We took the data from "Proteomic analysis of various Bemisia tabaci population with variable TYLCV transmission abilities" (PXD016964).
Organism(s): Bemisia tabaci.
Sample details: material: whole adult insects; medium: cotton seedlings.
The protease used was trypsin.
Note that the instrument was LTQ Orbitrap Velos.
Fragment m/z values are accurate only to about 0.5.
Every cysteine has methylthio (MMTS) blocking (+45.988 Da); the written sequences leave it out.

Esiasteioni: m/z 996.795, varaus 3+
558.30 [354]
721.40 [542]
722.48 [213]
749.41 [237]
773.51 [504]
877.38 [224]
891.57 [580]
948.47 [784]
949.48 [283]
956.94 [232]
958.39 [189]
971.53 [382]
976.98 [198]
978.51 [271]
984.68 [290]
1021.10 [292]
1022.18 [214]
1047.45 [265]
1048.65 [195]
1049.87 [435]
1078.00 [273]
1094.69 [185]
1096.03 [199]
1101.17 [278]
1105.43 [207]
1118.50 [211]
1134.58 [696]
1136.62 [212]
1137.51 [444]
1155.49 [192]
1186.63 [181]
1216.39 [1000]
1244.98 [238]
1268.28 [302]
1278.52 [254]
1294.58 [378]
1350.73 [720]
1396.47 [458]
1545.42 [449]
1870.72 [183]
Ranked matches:
* LM[Oxidation]EPVYQCEIQCPEVAVGGIYGVLNR, 0.90
Modified residues: oxidation on M2; Molecular formula: C129H206N32O39S5; Calculated mass: 2987.3724 Da; Matched intensity: 75%; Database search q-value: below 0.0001; Order not shown by the fragments: L1-Y6, C8-E9, P13-V15, V23-L24, N25-R26
Ions assigned:
558.30 [354] (y5)
721.40 [542] (y6)
722.48 [213] (unassigned)
749.41 [237] (b6)
773.51 [504] (b12^2)
877.38 [224] (b7)
891.57 [580] (y8)
948.47 [784] (y9)
949.48 [283] (y9 isotope)
956.94 [232] (unassigned)
958.39 [189] (unassigned)
971.53 [382] (b16^2)
976.98 [198] (unassigned)
978.51 [271] (unassigned)
984.68 [290] (unassigned)
1021.10 [292] (b17^2)
1022.18 [214] (unassigned)
1047.45 [265] (y10)
1048.65 [195] (y10 isotope)
1049.87 [435] (b18^2)
1078.00 [273] (b19^2)
1094.69 [185] (unassigned)
1096.03 [199] (unassigned)
1101.17 [278] (unassigned)
1105.43 [207] (unassigned)
1118.50 [211] (y11)
1134.58 [696] (b20^2)
1136.62 [212] (unassigned)
1137.51 [444] (b9-H2O)
1155.49 [192] (b9)
1186.63 [181] (unassigned)
1216.39 [1000] (b21^2)
1244.98 [238] (b22^2)
1268.28 [302] (b10)
1278.52 [254] (unassigned)
1294.58 [378] (unassigned)
1350.73 [720] (b24^2)
1396.47 [458] (b11)
1545.42 [449] (b12)
1870.72 [183] (b15)